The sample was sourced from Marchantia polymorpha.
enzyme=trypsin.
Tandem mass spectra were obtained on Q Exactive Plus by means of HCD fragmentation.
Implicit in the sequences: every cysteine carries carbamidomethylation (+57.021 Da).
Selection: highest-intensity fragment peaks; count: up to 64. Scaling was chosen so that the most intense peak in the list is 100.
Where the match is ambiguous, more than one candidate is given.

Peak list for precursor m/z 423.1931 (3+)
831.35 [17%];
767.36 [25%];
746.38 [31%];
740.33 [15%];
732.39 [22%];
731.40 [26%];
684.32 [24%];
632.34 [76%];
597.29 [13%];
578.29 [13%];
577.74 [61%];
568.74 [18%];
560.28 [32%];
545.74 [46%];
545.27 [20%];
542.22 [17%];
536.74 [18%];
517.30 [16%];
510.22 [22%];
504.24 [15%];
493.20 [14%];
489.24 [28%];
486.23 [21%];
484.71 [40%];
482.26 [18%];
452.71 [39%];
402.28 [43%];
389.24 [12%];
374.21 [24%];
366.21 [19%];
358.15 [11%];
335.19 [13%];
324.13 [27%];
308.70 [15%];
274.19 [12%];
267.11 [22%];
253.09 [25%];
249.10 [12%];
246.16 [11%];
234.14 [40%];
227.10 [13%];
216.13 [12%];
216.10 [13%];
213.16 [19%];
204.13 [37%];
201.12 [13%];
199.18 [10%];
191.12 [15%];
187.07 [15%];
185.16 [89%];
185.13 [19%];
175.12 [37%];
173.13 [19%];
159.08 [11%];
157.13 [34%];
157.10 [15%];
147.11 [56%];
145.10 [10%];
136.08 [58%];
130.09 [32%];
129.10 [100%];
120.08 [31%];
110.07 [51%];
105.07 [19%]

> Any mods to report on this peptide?
Yes, the peptide is modified: oxidation on M5.

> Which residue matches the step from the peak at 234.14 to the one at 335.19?
Subtraction gives 101.05, which matches the residue mass of threonine (T) (101.05).

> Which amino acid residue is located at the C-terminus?
Lysine, K.

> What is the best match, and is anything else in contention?
  LADHM(ox)SDFTSK (prob. 99%)

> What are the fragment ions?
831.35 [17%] y7;
767.36 [25%] y7-CH4SO;
746.38 [31%] ?;
740.33 [15%] ?;
732.39 [22%] ?;
731.40 [26%] ?;
684.32 [24%] y6;
632.34 [76%] ?;
597.29 [13%] y5;
578.29 [13%] ?;
577.74 [61%] y10^2;
568.74 [18%] y10-H2O^2;
560.28 [32%] ?;
545.74 [46%] y10-CH4SO^2;
545.27 [20%] ?;
542.22 [17%] y9^2;
536.74 [18%] ?;
517.30 [16%] ?;
510.22 [22%] y9-CH4SO^2;
504.24 [15%] ?;
493.20 [14%] ?;
489.24 [28%] ?;
486.23 [21%] ?;
484.71 [40%] y8^2;
482.26 [18%] y4;
452.71 [39%] y8-CH4SO^2;
402.28 [43%] ?;
389.24 [12%] ?;
374.21 [24%] ?;
366.21 [19%] ?;
358.15 [11%] ?;
335.19 [13%] y3;
324.13 [27%] int(ADH);
308.70 [15%] ?;
274.19 [12%] ?;
267.11 [22%] ?;
253.09 [25%] ?;
249.10 [12%] ?;
246.16 [11%] ?;
234.14 [40%] y2;
227.10 [13%] ?;
216.13 [12%] y2-H2O;
216.10 [13%] ?;
213.16 [19%] ?;
204.13 [37%] ?;
201.12 [13%] ?;
199.18 [10%] ?;
191.12 [15%] ?;
187.07 [15%] ?;
185.16 [89%] ?;
185.13 [19%] b2;
175.12 [37%] ?;
173.13 [19%] ?;
159.08 [11%] ?;
157.13 [34%] a2;
157.10 [15%] ?;
147.11 [56%] y1;
145.10 [10%] ?;
136.08 [58%] ?;
130.09 [32%] y1-NH3;
129.10 [100%] y1-H2O;
120.08 [31%] imm(F);
110.07 [51%] imm(H);
105.07 [19%] ?